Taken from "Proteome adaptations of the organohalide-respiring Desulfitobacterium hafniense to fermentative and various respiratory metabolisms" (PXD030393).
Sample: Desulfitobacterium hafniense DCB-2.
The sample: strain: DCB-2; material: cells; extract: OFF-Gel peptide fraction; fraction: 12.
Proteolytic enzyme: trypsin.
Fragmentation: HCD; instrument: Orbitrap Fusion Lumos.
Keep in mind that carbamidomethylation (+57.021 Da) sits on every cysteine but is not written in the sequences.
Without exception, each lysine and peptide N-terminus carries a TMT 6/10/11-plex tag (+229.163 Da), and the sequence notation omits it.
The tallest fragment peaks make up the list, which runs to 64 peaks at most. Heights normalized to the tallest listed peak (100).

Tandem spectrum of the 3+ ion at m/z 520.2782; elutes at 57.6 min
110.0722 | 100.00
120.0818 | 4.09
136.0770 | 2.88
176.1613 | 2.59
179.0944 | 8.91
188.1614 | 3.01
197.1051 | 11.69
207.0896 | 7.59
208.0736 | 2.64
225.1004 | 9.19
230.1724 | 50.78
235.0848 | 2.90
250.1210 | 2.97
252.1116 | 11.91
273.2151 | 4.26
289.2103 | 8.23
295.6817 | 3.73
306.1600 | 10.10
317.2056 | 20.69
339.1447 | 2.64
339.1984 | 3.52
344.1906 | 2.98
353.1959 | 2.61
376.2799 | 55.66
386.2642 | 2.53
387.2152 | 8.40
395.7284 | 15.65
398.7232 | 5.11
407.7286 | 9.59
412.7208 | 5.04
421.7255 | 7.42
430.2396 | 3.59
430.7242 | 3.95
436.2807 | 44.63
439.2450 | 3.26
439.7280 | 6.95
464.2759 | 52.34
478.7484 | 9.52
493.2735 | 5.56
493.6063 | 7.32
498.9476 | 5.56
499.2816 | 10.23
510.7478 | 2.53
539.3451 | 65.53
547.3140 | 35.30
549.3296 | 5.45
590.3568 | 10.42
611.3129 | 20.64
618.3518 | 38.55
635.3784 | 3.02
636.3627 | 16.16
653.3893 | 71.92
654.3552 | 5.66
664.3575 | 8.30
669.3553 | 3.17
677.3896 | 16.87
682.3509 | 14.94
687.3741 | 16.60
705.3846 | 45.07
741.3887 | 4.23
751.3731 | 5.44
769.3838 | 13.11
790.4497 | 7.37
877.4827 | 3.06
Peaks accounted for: y1 +K = 376.2799, y2 +Y = 539.3451, y3 +N = 653.3893, y4 +H = 790.4497, y4 2+ = 395.7284, y5 +S = 877.4827, y5 2+ = 439.2450, b1 +S = 317.2056, b2 +F = 464.2759, b3 +M[Oxidation] = 611.3129, b4 +A = 682.3509, b5 +S = 769.3838, b7 2+ +HN = 510.7478, y3-H2O = 635.3784, y3-NH3 = 636.3627, y4-NH3 2+ = 387.2152, y5-H2O 2+ = 430.2396, b3-CH4SO = 547.3140, b4-CH4SO = 618.3518, b5-CH4SO = 705.3846, b5-H2O = 751.3731, a1 = 289.2103, a2 = 436.2807, a4 = 654.3552, a5 = 741.3887, precursor-CH4SO 3+ = 498.9476, int. SH-CO = 197.1051, int. SH-H2O = 207.0896, int. SH = 225.1004, int. HN = 252.1116, int. SHN = 339.1447, Imm-H = 110.0722, Imm-F = 120.0818, Imm-Y = 136.0770, cleaved tag = 230.1724
Possible identities:
1. SFM[Oxidation]ASHNYK	0.99
Elemental formula: C64[13C]8H109N15[15N]2O19S | Backbone bonds with an ion: 8 of 8 | Protein match: protein-glutamate O-methyltransferase (Dhaf_4203, B8FTW8) | Protein positions: 38-46 | Species: Desulfitobacterium hafniense | Residues the ladder does not order: none